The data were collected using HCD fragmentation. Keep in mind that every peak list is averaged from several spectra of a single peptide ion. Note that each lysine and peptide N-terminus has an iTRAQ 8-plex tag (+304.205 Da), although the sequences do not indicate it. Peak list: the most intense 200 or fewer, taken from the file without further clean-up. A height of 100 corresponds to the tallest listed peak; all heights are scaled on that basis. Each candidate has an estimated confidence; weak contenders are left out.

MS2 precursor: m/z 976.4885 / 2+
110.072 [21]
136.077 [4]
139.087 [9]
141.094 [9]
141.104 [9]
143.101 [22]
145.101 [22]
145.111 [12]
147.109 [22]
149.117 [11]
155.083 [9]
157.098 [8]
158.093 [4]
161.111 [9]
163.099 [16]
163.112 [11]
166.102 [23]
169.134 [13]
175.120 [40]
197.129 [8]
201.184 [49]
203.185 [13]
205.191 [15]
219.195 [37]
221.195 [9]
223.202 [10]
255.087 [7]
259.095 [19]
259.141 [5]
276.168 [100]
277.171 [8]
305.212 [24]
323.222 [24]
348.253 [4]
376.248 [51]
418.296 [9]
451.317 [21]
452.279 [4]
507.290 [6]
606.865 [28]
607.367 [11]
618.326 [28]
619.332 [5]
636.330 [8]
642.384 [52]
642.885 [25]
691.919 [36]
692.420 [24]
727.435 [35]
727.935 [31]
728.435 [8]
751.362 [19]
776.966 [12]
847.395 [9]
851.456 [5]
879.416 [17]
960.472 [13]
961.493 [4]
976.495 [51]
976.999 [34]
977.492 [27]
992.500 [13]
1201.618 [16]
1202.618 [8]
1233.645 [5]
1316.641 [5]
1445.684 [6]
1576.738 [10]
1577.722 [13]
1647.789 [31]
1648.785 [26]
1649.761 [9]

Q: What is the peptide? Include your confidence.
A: AMEDQIINDLNDTR 0.99

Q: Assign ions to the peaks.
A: y2 276.168 | b1 376.248 | prec++ 976.495 | y1 175.120 | prec++ isotope 976.999 | y5 618.326 | prec++ 2nd isotope 977.492 | whole tag 305.212 | b4 751.362 | b5 879.416 | y10 1201.618 | y8 960.472 | b6 992.500 | y13 isotope 1577.722 | y13 1576.738 | y7 847.395 | y10 isotope 1202.618 | b3 636.330 | y2 isotope 277.171 | y12 1445.684 | b2 507.290 | y11 1316.641 | y5 isotope 619.332 | y2-NH3 259.141 | y1-NH3 158.093 | a1 348.253

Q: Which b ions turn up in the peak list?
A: b1, b2, b3, b4, b5 and b6.

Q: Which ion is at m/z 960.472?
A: m/z 960.472 is identified as y8, representing the last 8 residues (INDLNDTR), charge 1+.

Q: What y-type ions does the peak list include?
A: y1, y2, y5, y7, y8, y10, y11, y12 and y13.

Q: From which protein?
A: Anaerobic ribonucleoside-triphosphate reductase-activating protein (nrdG, P0A9N8), residues 50 to 63.